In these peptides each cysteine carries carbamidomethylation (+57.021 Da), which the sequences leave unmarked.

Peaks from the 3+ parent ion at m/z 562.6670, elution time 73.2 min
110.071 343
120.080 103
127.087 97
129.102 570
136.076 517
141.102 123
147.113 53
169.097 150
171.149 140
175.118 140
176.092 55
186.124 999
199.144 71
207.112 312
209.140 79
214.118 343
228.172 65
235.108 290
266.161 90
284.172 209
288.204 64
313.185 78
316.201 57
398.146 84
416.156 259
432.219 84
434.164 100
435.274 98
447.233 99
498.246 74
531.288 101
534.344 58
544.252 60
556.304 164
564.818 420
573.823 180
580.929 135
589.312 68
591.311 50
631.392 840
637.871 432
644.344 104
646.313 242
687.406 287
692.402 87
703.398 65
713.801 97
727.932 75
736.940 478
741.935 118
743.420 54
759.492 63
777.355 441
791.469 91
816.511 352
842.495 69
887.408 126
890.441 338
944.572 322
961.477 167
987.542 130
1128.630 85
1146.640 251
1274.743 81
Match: NVVVKW[Oxidation]QGKPVFIR (confidence 90%)
PTMs: oxidation on W6
Calculated mass: 1684.9777 Da
Precursor error: +0.9 ppm
Matched intensity: 44%
Species: Saccharomyces cerevisiae
Precursor neutral mass: 1684.979 Da
Residues the ladder does not order: N1-V2
Assigned peaks:
120.080 immonium F
171.149 int VV-CO
175.118 y1
186.124 a2
199.144 int VV
214.118 b2
228.172 int VK
288.204 y2
313.185 b3
316.201 y5++
435.274 y3
534.344 y4
573.823 y9++
631.392 y5
637.871 y10++
687.406 y11++
736.940 y12++
759.492 y6
816.511 y7
944.572 y8
1146.640 y9
1274.743 y10

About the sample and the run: Species: Saccharomyces cerevisiae. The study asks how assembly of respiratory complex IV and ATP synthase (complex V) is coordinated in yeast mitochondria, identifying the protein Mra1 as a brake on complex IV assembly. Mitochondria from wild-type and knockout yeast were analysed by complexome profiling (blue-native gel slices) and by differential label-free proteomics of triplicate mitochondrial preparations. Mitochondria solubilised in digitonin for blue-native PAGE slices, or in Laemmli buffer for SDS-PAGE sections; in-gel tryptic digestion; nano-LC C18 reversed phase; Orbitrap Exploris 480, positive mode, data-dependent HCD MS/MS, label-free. Recorded for this sample: material: mitochondria. The proteins had been digested by trypsin. MS used: Orbitrap Exploris 480.